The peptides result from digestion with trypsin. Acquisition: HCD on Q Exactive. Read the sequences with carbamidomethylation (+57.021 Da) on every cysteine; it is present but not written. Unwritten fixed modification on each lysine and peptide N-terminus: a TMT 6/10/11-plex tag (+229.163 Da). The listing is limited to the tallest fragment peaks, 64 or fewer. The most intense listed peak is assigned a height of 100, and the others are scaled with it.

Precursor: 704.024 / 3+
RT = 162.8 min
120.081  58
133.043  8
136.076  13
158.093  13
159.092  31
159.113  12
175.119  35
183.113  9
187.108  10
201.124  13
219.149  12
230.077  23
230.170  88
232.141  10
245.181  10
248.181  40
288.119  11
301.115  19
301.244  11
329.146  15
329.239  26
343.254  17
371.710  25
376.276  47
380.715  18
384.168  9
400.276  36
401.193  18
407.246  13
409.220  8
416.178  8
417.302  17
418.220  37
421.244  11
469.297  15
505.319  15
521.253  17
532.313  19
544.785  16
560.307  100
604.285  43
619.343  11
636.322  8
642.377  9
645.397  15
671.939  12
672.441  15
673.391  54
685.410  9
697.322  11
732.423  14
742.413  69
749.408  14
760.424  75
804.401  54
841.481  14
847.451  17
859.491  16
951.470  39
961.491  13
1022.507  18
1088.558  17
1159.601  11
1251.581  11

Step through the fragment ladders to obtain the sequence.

The precursor has m/z 704.024 and charge 3+, which gives a neutral mass of 2109.050 Da.

y ions, from the C-terminus, starting at water plus a proton (19.018):
y1 175.119: +156.101 = R
y2 232.141: +57.022 = G
y3 418.220: +186.079 = W
y? 604.285: +186.065 = a gap that fits W, or A + D, or E + G (order open)
y? 804.401: +200.116 = a gap that fits L/I + S, or T + V (order open)
y? 951.470: +147.069 = F
y? 1022.507: +71.037 = A
y? 1251.581: +229.074 = a gap that fits D + N (order open)
Last y ion to MH+: 858.48 = an unread stretch

b-ion ladder, read starting at the N-terminus, from a single proton (1.007):
b1 329.239: +328.232 = V with the terminal +229.16
b2 400.276: +71.037 = A
b3 560.307: +160.031 = C(+57.02)
b4 673.391: +113.084 = L/I
b5 760.424: +87.033 = S
b6 859.491: +99.067 = V
b8 1088.558: +229.067 = a gap that fits D + N (order open)
b9 1159.601: +71.043 = A

These steps get as far as VACLSV[229.067 Da]AF[200.116 Da][186.065 Da]WGR, leaving the gaps open. Mass does not tell L from I, so L stands for either.

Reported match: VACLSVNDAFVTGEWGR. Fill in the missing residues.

229.067 = ND (calculated 229.070)
200.116 = VT (calculated 200.116)
186.065 = GE (calculated 186.064)
Whole peptide: calculated 2109.052 Da, measured 2109.050.

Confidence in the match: 0.99
Assignments:
175.119 → y1
232.141 → y2
418.220 → y3
604.285 → y5
804.401 → y7
951.470 → y8
1022.507 → y9
1251.581 → y11
329.239 → b1
400.276 → b2
560.307 → b3
673.391 → b4
760.424 → b5
859.491 → b6
1088.558 → b8
1159.601 → b9
158.093 → y1-17
401.193 → y3-17
742.413 → b5-18
841.481 → b6-18
301.244 → a1
532.313 → a3
645.397 → a4
732.423 → a5
159.113 → SV-28 internal
183.113 → LS-18 internal
187.108 → SV internal
201.124 → LS internal
230.077 → ND internal
288.119 → TGE internal
301.115 → NDA internal
329.146 → VND internal
416.178 → SVND internal
120.081 → immonium F
133.043 → immonium C(cam)
159.092 → immonium W
230.170 → whole tag